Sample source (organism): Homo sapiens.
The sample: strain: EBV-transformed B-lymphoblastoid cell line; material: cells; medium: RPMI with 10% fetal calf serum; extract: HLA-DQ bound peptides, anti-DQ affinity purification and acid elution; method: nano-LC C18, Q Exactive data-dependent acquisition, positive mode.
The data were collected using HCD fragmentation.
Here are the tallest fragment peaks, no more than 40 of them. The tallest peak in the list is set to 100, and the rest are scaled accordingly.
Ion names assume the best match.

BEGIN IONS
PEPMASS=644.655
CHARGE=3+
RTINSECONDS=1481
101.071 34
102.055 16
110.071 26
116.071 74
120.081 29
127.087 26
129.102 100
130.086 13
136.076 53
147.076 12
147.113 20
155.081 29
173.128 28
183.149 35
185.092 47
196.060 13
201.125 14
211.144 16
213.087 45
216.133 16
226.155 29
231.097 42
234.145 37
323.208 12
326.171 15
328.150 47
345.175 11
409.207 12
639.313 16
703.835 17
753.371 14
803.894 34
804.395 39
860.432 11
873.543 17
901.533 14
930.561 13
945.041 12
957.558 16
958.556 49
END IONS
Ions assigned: 101.071 immonium Q | 102.055 immonium E | 129.102 y1-H2O | 130.086 y1-NH3 | 147.113 y1 | 185.092 a2 | 196.060 b2-NH3 | 213.087 b2 | 216.133 y2-H2O | 234.145 y2 | 326.171 b3 | 345.175 y3-NH3 | 409.207 b4-H2O | 639.313 y11^2+ | 703.835 y12^2+ | 753.371 y13^2+ | 803.894 y14^2+ | 804.395 y14^2+ 13C | 860.432 y15^2+
Peptide: N[+0.9840]PITVEWRAQSESAQSK
How sure: strong, 90%
Not ruled out: nothing close
Bonds covered: 7 of 16; Species: Homo sapiens; Precursor neutral mass: 1930.943 Da; Order not shown by the fragments: N1-P2, W7-Q15